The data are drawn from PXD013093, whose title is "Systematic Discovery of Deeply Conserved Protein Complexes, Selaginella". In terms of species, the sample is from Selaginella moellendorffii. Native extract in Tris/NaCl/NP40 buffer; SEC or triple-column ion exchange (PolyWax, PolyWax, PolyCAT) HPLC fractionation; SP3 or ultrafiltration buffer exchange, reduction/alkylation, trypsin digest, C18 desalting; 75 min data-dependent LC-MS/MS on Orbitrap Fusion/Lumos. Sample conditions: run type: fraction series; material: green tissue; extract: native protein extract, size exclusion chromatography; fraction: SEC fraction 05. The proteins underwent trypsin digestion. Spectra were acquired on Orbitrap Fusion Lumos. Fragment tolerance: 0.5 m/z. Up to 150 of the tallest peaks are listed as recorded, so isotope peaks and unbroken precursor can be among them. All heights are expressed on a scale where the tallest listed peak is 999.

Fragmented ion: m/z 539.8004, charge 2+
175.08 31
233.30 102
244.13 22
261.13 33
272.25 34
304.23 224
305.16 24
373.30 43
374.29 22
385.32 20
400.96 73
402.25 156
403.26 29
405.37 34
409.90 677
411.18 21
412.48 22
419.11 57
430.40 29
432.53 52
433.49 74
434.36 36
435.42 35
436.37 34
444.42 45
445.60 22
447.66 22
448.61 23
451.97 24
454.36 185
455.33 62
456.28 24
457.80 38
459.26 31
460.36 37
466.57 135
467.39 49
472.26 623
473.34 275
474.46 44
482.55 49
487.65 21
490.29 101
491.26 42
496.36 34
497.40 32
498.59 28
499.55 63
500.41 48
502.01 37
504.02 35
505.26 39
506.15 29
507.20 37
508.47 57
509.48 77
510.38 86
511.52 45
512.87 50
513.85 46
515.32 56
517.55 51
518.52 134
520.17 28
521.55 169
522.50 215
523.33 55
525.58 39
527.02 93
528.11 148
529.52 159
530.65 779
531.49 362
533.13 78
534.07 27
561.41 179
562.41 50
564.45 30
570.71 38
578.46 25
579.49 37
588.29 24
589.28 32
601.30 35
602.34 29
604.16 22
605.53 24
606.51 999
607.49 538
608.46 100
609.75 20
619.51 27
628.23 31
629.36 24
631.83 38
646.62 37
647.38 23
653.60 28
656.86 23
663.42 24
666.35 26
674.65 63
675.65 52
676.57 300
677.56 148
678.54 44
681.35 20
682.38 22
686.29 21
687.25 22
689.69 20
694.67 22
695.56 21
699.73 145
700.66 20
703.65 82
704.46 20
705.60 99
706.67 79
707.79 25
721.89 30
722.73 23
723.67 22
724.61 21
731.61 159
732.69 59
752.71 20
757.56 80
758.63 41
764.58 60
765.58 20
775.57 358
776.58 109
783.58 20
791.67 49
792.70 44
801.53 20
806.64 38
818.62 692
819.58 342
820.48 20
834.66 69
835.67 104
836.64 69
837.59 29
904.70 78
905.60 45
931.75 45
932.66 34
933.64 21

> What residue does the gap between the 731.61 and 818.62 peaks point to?
The gap amounts to 87.01; the matching residue is serine (S) at residue mass 87.03.

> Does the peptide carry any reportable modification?
No, none.

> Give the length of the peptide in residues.
9 residues in total.

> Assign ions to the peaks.
233.30	a2
304.23	y2
405.37	b4
409.90	y7^2+
466.57	y8^2+
518.52	b5
530.65	prec-18^2+
561.41	y4
562.41	y4 isotope
646.62	b6
731.61	y6
732.69	y6 isotope
757.56	b7-18
775.57	b7
776.58	b7 isotope
818.62	y7
819.58	y7 isotope
904.70	b8
905.60	b8 isotope

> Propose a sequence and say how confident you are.
FLSGLKEER (99%)

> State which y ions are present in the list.
y2, y4, y6, y7 and y8.

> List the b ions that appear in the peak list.
b4, b5, b6, b7 and b8.

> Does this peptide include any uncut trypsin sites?
After K6; 1 in total.

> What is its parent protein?
6-phosphogluconate dehydrogenase, decarboxylating (SELMODRAFT_98399, D8RNJ9), residues 294 to 302 (other genes whose proteins hold it: 2).